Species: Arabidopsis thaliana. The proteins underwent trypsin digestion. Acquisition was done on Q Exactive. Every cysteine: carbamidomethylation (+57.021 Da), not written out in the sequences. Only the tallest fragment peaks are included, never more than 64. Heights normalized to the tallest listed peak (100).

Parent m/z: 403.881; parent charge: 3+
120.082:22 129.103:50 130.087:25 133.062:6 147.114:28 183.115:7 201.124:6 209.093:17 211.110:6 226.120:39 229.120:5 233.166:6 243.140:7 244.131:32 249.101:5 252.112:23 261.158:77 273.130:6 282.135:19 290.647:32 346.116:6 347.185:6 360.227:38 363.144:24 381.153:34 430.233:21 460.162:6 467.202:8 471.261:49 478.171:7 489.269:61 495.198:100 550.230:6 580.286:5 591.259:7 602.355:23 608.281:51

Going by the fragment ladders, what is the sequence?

Precursor neutral mass is 1208.621 Da (m/z 403.881, charge state 3+).

y fragments, read from the C-terminus, starting with one water and one proton (19.018):
y1 147.114: +128.096 = K
y2 261.158: +114.044 = N
y3 360.227: +99.069 = V
y4 489.269: +129.042 = E
y5 602.355: +113.086 = L/I
Mass difference, last y ion to MH+: 607.27 = an unread stretch

b ions in order from the N-terminus, measured from a proton (1.007):
b 381.153: +380.146 = an unread stretch
b 495.198: +114.045 = N
b 608.281: +113.083 = L/I

These steps get as far as <380.146>NLLEVNK, leaving the gaps open. Read L as L or I.

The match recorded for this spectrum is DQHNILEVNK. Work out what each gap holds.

Gap 380.146 -> DQH (380.144)
Total: 1208.615 Da calculated, 1208.621 Da from the precursor.

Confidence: 99%
Assigned peaks: [(129.103, "y1-H2O"), (130.087, "y1-NH3"), (147.114, "y1"), (201.124, "int. EV-CO"), (211.110, "int. EV-H2O"), (229.120, "int. EV"), (244.131, "y2-NH3"), (252.112, "int. HN"), (261.158, "y2"), (360.227, "y3"), (363.144, "b3-H2O"), (381.153, "b3"), (467.202, "a4"), (471.261, "y4-H2O"), (478.171, "b4-NH3"), (489.269, "y4"), (495.198, "b4"), (580.286, "a5"), (591.259, "b5-NH3"), (602.355, "y5"), (608.281, "b5")]